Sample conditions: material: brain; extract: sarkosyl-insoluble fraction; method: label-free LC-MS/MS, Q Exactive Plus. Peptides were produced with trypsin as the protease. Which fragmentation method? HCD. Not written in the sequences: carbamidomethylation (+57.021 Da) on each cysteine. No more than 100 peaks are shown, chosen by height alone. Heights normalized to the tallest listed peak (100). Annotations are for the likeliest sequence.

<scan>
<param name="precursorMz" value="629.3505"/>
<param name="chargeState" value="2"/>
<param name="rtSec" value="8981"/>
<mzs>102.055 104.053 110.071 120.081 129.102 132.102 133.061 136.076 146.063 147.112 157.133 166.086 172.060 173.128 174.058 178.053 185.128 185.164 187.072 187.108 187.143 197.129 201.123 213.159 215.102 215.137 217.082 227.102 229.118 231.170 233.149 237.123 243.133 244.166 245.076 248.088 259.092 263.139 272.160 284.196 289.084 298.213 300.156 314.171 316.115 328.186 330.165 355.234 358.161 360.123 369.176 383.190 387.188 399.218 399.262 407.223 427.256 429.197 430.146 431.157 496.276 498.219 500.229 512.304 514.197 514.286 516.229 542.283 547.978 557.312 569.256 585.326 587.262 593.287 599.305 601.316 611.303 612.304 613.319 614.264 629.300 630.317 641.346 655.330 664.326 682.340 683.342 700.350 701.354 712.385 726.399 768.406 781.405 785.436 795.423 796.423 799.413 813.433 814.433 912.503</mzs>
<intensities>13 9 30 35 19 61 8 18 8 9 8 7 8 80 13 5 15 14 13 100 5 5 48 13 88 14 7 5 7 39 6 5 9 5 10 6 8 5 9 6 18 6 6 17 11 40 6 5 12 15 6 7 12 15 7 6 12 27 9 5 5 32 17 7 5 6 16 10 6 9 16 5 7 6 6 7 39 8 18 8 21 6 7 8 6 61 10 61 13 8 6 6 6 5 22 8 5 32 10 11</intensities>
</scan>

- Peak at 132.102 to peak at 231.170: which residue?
  The observed gap, 99.068, agrees with the residue mass of valine (V), 99.068.

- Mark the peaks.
  132.102 y1; 231.170 y2; 201.123 b2; 272.160 b3; 387.188 b4; 516.229 b5; 700.350 b7; 813.433 b8; 912.503 b9; 213.159 y2-H2O; 328.186 y3-H2O; 427.256 y4-H2O; 369.176 b4-H2O; 498.219 b5-H2O; 611.303 b6-H2O; 682.340 b7-H2O; 795.423 b8-H2O; 173.128 a2; 244.166 a3; 785.436 a8; 284.196 int. ALV; 298.213 int. LAL; 300.156 int. LAD; 314.171 int. ELA; 316.115 int. ADE; 358.161 int. DEL; 429.197 int. LADE; 102.055 imm(E); 612.304 b6-H2O isotope; 683.342 b7-H2O isotope; 701.354 b7 isotope; 796.423 b8-H2O isotope; 814.433 b8 isotope

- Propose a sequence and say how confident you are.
  SLADELALVDVL (secure, 99%)

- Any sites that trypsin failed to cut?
  No missed sites.